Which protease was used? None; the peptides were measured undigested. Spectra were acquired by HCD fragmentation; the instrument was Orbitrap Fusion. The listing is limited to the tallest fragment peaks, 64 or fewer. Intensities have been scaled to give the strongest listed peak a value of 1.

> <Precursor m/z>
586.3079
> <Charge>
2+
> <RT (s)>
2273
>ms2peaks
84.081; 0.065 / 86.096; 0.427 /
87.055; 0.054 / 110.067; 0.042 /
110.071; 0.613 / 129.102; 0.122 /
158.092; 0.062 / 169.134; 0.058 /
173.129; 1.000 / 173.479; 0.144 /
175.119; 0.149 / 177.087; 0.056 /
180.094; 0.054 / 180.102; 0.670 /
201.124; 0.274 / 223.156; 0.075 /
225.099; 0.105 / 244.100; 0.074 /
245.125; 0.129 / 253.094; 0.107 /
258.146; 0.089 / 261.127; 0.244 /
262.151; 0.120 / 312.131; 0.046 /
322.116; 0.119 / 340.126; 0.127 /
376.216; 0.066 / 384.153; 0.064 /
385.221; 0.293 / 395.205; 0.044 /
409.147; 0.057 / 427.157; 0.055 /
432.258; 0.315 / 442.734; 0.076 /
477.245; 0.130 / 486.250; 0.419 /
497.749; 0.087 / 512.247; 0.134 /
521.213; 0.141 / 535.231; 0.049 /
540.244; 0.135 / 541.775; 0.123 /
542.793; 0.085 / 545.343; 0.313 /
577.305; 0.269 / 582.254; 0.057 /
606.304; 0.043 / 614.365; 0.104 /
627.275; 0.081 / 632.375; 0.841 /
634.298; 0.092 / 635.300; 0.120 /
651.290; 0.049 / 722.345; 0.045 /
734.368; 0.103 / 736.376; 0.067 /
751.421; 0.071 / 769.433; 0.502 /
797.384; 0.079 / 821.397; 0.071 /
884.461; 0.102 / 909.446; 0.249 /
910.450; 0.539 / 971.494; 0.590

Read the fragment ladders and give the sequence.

Precursor record: m/z 586.3079 | charge 2+ | neutral mass 1170.601 Da.

In the y series, reading runs from the C-terminus and begins at water plus a proton (19.018):
y1 175.119: +156.101 = R
y2 262.151: +87.032 = S
y4 432.258: +170.107 = perhaps A + V, or G + L/I (order unknown)
y5 545.343: +113.085 = L/I
y6 632.375: +87.032 = S
y7 769.433: +137.058 = H
y8 884.461: +115.028 = D
y9 971.494: +87.033 = S
From: last y ion; to: whole peptide (MH+); difference: 200.11 = perhaps L/I + S, or T + V (order unknown)

b ions read from the N-terminal end; the starting point is a proton (1.007):
b2 201.124: +200.117 = perhaps L/I + S, or T + V (order unknown)
b 540.244: +339.120 = an unread stretch
b 627.275: +87.031 = S
b 797.384: +170.109 = perhaps A + V, or G + L/I (order unknown)
Remaining mass between the last b ion and MH+ - H2O: 356.21 = an unread stretch

Joining the ladders at b 797.384 and y 432.258: 57.03 = G
Joining the ladders at b 797.384 and y 262.151: 113.08 = L/I

These singly charged ions give only part of the sequence: {200.117}SDHSLGLSR. Leu and Ile weigh the same, so both are written L.

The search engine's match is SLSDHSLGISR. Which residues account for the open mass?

200.117 Da is SL, whose residues add up to 200.116.
Its calculated mass is 1170.599 Da, and the precursor gives 1170.601.

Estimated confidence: 0.99
What each peak is: {"y1": 175.119, "y2": 262.151, "y4": 432.258, "y5": 545.343, "y6": 632.375, "y7": 769.433, "y7^2": 385.221, "y8": 884.461, "y8^2": 442.734, "y9": 971.494, "y9^2": 486.250, "y10^2": 542.793, "b2": 201.124, "b5": 540.244, "b6": 627.275, "b8": 797.384, "y1-NH3": 158.092, "y2-NH3": 245.125, "y6-H2O": 614.365, "y7-H2O": 751.421, "y7-H2O^2": 376.216, "y9-H2O^2": 477.245, "b7-H2O": 722.345, "a2": 173.129, "a5": 512.247, "prec-H2O^2": 577.305, "internal HS": 225.099, "internal DH": 253.094, "internal SLG": 258.146, "internal SDH-H2O": 322.116, "internal SDH": 340.126, "internal HSLG": 395.205, "internal SDHS": 427.157, "imm. L/I": 86.096, "imm. H": 110.071}